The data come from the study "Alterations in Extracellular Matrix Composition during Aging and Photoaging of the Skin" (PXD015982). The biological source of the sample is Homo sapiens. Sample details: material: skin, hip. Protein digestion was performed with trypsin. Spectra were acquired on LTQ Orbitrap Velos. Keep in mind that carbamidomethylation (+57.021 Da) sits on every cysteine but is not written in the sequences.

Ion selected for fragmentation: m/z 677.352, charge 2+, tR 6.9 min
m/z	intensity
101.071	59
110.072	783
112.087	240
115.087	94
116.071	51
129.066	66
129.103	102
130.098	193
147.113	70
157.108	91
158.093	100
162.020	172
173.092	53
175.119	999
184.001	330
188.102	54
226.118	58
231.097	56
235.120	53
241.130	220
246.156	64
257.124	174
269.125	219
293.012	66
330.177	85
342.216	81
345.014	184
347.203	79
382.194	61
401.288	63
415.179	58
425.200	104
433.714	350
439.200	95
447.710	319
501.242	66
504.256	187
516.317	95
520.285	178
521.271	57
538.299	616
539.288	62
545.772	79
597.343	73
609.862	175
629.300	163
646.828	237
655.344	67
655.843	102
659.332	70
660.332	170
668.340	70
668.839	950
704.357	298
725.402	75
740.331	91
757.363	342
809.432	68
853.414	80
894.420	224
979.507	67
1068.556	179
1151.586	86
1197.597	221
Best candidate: RENTQQHITAR 0.99
Chemical formula: C54H92N22O19
Calculated monoisotopic mass: 1352.6909 Da
Explained intensity: 55%
Bonds covered: 9 of 10
Species: Homo sapiens
Order not fixed by the main ion series: N3-T4
Fragment assignments:
101.071	59	imm. Q
110.072	783	imm. H
112.087	240	imm. R-17
115.087	94	?
116.071	51	?
129.066	66	?
129.103	102	?
130.098	193	?
147.113	70	?
157.108	91	y1-18
158.093	100	y1-17
162.020	172	?
173.092	53	internal-TA
175.119	999	y1
184.001	330	?
188.102	54	?
226.118	58	?
231.097	56	?
235.120	53	?
241.130	220	?
246.156	64	y2
257.124	174	internal-QQ
269.125	219	b2-17
293.012	66	?
330.177	85	y3-17
342.216	81	?
345.014	184	?
347.203	79	y3
382.194	61	?
401.288	63	?
415.179	58	?
425.200	104	?
433.714	350	?
439.200	95	b7-17(2+)
447.710	319	b7(2+)
501.242	66	b4
504.256	187	b8(2+)
516.317	95	?
520.285	178	?
521.271	57	?
538.299	616	?
539.288	62	?
545.772	79	b9-18(2+)
597.343	73	y5
609.862	175	?
629.300	163	b5
646.828	237	?
655.344	67	?
655.843	102	?
659.332	70	?
660.332	170	?
668.340	70	?
668.839	950	precursor-17(2+)
704.357	298	?
725.402	75	y6
740.331	91	b6-17
757.363	342	b6
809.432	68	?
853.414	80	?
894.420	224	b7
979.507	67	?
1068.556	179	y9
1151.586	86	?
1197.597	221	y10